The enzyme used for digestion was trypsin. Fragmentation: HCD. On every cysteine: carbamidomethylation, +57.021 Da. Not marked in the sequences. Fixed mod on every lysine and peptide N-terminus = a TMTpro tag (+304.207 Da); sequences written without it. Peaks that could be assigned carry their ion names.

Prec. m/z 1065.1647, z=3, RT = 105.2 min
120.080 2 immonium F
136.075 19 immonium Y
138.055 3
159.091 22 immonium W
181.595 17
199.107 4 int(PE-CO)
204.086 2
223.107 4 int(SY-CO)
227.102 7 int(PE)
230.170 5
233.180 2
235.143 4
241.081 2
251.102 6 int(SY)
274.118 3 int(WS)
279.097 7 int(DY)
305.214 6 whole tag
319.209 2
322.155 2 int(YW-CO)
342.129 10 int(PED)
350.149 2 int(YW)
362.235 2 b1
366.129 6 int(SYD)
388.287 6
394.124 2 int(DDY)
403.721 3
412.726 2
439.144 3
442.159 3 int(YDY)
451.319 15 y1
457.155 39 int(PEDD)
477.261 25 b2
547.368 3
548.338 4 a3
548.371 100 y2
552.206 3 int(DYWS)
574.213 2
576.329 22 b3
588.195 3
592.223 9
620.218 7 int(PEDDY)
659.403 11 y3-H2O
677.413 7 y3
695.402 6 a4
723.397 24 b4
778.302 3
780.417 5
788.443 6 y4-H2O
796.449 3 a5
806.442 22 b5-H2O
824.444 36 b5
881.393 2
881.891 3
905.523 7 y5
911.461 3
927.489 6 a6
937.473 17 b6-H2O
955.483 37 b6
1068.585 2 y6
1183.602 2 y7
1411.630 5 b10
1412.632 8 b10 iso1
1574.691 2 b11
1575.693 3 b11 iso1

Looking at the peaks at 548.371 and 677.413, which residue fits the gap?
Between the peaks lies a gap of 129.042, matching glutamate (E), for which the residue mass is 129.043.

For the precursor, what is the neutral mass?
3192.472 Da, which is the difference m/z − 1.00728 multiplied by 3.

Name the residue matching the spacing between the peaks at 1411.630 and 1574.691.
The step is 163.061; tyrosine (Y) has residue mass 163.063 and matches it.

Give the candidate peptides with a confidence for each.
- GDVFTMPEDDYWSYDYVEEPK - high

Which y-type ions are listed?
y1, y2, y3, y5, y6 and y7.